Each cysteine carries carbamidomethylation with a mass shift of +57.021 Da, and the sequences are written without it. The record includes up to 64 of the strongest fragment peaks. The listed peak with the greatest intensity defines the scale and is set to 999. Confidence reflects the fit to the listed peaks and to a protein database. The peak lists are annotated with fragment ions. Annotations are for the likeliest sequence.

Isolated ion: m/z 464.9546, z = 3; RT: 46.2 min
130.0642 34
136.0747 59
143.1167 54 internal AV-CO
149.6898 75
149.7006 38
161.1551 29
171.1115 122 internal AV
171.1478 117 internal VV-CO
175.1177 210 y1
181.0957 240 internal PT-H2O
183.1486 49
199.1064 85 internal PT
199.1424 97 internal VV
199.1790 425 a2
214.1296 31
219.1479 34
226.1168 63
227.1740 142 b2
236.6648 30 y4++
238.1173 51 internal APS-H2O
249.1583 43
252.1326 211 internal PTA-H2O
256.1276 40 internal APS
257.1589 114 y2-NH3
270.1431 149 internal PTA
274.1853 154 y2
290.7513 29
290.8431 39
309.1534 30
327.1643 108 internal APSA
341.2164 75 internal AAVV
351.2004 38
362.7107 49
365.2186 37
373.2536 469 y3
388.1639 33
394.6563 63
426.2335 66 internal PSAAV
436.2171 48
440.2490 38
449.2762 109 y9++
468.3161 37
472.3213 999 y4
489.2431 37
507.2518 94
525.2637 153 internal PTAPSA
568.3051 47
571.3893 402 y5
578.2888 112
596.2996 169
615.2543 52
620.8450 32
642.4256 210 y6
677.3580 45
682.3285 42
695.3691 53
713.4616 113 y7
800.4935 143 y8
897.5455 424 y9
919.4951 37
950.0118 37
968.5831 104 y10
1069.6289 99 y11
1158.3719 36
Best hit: LLPTAPSAAVVVVR, probability 99%
Modified residues: none
Chemical formula: C64H113N17O17
Mass error: -5.8 ppm
Matched intensity: 77%
Bonds covered: 12 of 13
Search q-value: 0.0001
Neutral mass: 1391.842 Da

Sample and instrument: The proteins were cleaved with trypsin. Spectra from Orbitrap Fusion Lumos, fragmentation method HCD.